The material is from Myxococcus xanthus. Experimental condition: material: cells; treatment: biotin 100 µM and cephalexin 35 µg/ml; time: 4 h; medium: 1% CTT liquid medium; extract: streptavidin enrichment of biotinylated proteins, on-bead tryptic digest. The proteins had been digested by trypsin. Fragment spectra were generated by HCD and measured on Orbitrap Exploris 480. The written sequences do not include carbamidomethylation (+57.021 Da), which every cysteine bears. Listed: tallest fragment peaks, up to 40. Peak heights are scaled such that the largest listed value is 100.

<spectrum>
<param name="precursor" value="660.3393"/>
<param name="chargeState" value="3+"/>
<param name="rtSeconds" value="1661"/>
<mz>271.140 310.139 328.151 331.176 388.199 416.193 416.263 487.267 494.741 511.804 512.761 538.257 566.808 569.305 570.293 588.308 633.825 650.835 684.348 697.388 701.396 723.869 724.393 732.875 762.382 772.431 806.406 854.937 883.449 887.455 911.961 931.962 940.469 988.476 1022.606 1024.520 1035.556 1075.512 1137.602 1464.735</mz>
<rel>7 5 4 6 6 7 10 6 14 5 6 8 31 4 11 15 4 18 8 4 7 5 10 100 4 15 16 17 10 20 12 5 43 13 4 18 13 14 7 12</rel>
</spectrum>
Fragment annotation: y3 +QLR = 416.263, y5 +GD = 588.308, y6 +I = 701.396, y7 +A = 772.431, y8 +D = 887.455, y9 +H = 1024.520, y9++ = 512.761, y10 +L = 1137.602, y10++ = 569.305, y11++ +E = 633.825, y12++ +T = 684.348, y13 +P = 1464.735, y13++ = 732.875, y14++ +F = 806.406, y15++ +P = 854.937, y16++ +G = 883.449, y17++ +G = 911.961, y18++ +G = 940.469, b4 = 271.140, y5-H2O = 570.293, y13-H2O++ = 723.869, y18-NH3++ = 931.962, internal PTE-H2O = 310.139, internal PTE = 328.151
Match: VGGGPFPTELHDAIGDQLR (99%)
Modified residues: none
Chemical formula: C87H135N25O28
Explained intensity: 69%
Backbone bonds with an ion: 15 of 18
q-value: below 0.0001